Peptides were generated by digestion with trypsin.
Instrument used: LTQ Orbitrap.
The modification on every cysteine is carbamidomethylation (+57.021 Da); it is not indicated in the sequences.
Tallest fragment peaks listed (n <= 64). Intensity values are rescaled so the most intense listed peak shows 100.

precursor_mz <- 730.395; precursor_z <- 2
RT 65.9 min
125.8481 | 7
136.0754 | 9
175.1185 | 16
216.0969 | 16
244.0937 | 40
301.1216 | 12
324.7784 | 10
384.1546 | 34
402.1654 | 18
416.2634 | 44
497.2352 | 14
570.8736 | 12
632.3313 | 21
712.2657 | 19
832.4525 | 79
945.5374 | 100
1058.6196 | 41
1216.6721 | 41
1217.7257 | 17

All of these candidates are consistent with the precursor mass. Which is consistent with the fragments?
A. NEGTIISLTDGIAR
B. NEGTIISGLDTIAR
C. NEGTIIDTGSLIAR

Pick A, NEGTIISLTDGIAR. Matched b and y ions by option: 9 for A, 7 for B and 7 for C.

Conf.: 99%
Interpreted peaks: 175.1185 = y1 | 416.2634 = y4 | 632.3313 = y6 | 832.4525 = y8 | 945.5374 = y9 | 1058.6196 = y10 | 1216.6721 = y12 | 244.0937 = b2 | 402.1654 = b4 | 384.1546 = b4-H2O | 497.2352 = b5-H2O | 216.0969 = a2